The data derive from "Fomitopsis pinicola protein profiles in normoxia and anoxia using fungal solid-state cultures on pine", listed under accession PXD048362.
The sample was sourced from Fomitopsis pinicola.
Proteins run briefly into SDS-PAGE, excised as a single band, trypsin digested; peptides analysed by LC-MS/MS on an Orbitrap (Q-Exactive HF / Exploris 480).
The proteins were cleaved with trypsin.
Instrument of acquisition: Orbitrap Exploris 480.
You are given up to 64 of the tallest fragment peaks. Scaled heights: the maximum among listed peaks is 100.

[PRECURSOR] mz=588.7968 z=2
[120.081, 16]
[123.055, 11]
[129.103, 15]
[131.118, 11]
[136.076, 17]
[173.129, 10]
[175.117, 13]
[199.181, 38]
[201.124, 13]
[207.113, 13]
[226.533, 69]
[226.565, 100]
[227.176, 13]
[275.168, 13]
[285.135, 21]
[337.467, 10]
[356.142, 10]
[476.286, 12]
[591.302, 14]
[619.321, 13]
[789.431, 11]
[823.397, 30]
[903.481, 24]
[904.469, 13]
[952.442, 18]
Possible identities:
* IC(+57.02)NAVMLAER, highly likely, 90%
Modified residues: carbamidomethylation on C2
Molecular formula: C48H85N15O15S2
Intensity explained: 12%
Cleavages seen: 4 of 9
Measured neutral mass: 1175.579 Da
Order not shown by the fragments: I1-C2, A4-V5, M6-E9
Labelled peaks:
ion	m/z
y1 +R	175.117
y5	619.321
y7 +AV	789.431
y8 +N	903.481